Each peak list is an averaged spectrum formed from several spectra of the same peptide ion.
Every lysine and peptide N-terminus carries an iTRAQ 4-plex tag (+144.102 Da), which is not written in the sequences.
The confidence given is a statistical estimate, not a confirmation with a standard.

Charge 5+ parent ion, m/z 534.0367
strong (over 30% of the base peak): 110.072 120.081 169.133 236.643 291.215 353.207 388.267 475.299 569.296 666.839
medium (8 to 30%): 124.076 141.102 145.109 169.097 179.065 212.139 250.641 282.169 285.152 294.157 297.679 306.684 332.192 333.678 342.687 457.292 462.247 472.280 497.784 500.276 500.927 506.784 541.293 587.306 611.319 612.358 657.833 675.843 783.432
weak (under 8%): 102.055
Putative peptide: HAFSPVAS(ph)VES(ph)AS(ph)GETLHSPK (confidence 60%); or HAFSPVAS(ph)VES(ph)ASGET(ph)LHSPK (confidence 20%); or HAFS(ph)PVASVES(ph)AS(ph)GETLHSPK (confidence 5%)
Positional isomers that this scan does not fully resolve.
Protein match: Alpha-2-HS-glycoprotein (Ahsg, P29699)
Residues: 302-322
Protein's organism: Mus musculus
Identified fragments (best match):
102.055,E immonium
110.072,H immonium
120.081,F immonium
145.109,tag ion
250.641,b3 2+
282.169,b1
285.152,b4-H2O 2+
291.215,y1
294.157,b4 2+
297.679,y4-H2O 2+
306.684,y4 2+
333.678,b5-H2O 2+
342.687,b5 2+
353.207,b2
388.267,y2
457.292,y3-H2O
462.247,b8-H3PO4 2+
472.280,a3
475.299,y3
497.784,y8-H2O 2+
500.276,b3
506.784,y8 2+
541.293,y9-H3PO4 2+
569.296,b4-H2O
587.306,b4
612.358,y4
783.432,b6

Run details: Species: Mus musculus. Note that fragmentation was by HCD.